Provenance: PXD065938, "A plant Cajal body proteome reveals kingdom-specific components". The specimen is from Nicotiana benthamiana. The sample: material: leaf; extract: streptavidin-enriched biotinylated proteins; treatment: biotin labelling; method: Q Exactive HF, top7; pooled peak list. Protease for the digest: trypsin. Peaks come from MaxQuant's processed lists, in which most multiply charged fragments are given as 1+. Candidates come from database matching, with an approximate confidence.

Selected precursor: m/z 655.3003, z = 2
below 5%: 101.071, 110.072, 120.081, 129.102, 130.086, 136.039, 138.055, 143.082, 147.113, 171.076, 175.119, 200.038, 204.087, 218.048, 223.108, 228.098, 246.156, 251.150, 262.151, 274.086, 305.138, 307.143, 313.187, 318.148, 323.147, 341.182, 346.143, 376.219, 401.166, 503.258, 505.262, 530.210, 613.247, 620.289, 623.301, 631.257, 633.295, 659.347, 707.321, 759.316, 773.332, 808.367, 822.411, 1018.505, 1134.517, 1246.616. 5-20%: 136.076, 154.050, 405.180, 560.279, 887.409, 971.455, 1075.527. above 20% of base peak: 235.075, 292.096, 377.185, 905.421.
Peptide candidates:
  SM[Oxidation]GLPTSDETQK: 0.99
Mods: oxidation on M2; Calculated mass: 1308.5867 Da; Mass error: -0.5 ppm; Share of listed intensity explained: 74%; Neutral mass: 1308.586 Da
Peak labels:
- 101.071: imm(Q)
- 129.102: y1-H2O
- 130.086: y1-NH3
- 147.113: y1
- 171.076: b2-CH4SO
- 228.098: b3-CH4SO
- 235.075: b2
- 274.086: b3-H2O
- 292.096: b3
- 318.148: internal M[Oxidation]GL
- 341.182: b4-CH4SO
- 376.219: y3
- 377.185: a4
- 401.166: internal PTSD
- 405.180: b4
- 505.262: y4
- 530.210: internal PTSDE
- 620.289: y5
- 623.301: prec-CH4SO^2
- 631.257: internal PTSDET
- 707.321: y6
- 808.367: y7
- 887.409: y8-H2O
- 905.421: y8
- 1018.505: y9
- 1075.527: y10